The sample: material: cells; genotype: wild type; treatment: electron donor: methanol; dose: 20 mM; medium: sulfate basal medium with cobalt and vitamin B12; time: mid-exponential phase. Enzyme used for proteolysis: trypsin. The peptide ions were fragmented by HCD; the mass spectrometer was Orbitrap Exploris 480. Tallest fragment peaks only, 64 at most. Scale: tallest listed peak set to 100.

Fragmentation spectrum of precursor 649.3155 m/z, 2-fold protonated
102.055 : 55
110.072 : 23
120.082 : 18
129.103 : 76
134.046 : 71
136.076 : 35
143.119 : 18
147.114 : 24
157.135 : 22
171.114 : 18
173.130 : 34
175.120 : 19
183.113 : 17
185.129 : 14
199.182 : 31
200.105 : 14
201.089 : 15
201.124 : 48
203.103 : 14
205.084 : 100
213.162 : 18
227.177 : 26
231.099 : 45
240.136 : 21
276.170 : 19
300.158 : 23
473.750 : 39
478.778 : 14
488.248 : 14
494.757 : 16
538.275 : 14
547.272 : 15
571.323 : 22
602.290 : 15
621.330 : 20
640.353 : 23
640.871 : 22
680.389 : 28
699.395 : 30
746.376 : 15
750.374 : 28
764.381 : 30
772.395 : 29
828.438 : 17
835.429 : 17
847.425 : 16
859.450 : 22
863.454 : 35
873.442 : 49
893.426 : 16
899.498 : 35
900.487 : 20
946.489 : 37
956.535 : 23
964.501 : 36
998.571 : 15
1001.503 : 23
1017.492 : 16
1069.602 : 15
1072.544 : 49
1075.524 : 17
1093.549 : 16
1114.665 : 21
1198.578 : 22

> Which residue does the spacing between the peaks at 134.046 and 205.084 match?
Between the peaks lies a gap of 71.038, matching alanine (A), for which the residue mass is 71.037.

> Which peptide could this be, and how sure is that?
VTEKYELTEAD - 99%

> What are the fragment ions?
102.055: imm. E
134.046: y1
136.076: imm. Y
173.130: a2
183.113: b2-H2O
201.124: b2
205.084: y2
473.750: b8-H2O^2
538.275: b9-H2O^2
547.272: b9^2
621.330: b5
750.374: b6
863.454: b7
946.489: b8-H2O
964.501: b8
1075.524: b9-H2O
1093.549: b9

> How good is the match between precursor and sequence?
A theoretical m/z of 649.3115 puts the error at +6.1 ppm.

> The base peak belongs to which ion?
m/z 205.084 is y2: the last 2 residues (AD), charge 1+.

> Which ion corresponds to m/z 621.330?
m/z 621.330, ion b5, the first 5 residues (VTEKY), charge 1+.

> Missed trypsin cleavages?
Count: 1. Location: after K4.